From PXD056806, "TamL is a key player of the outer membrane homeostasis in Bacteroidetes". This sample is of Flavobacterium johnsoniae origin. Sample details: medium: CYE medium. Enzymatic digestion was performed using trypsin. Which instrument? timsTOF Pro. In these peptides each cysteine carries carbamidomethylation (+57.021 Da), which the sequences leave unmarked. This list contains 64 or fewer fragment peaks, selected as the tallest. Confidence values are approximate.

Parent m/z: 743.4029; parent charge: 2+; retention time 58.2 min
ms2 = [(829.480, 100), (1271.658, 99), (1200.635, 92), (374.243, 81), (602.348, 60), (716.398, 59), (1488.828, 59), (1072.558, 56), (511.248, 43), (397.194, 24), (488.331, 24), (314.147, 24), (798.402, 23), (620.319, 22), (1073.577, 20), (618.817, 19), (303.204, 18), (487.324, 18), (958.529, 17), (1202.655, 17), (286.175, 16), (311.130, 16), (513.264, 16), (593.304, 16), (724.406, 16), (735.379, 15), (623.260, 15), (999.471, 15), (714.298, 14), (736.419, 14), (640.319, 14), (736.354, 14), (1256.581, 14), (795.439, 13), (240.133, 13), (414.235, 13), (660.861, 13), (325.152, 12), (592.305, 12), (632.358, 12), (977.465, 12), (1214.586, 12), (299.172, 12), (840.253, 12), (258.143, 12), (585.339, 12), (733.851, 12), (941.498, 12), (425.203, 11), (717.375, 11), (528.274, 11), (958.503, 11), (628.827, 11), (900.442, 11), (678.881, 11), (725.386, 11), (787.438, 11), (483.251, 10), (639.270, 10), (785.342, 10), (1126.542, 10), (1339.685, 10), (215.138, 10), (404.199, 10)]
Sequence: TLAQNELNDLVQK [99%]
Mods: none | Formula: C63H108N18O23 | Calculated mass: 1484.7835 Da | Precursor mass error: +5.2 ppm | Explained intensity: 53% | Bonds covered: 10 of 12 | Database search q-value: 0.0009 | Source protein: Outer membrane protein beta-barrel domain-containing protein (Fjoh_1789, A5FIZ8) | Protein positions: 88-100 | Species: Flavobacterium johnsoniae | Precursor neutral mass: 1484.791 Da | Stretches of unproven order: T1-L2, V11-Q12
Peak labels:
y3	374.243
y4	487.324
y5	602.348
y6	716.398
y7	829.480
y8	958.529
y9	1072.558
y10	1200.635
y11	1271.658
b2	215.138
b3	286.175
b4	414.235
b5	528.274
b9	999.471
b12	1339.685
y2-NH3	258.143
y8-NH3	941.498
y10-NH3++	592.305
b5-NH3	511.248
internal AQN	314.147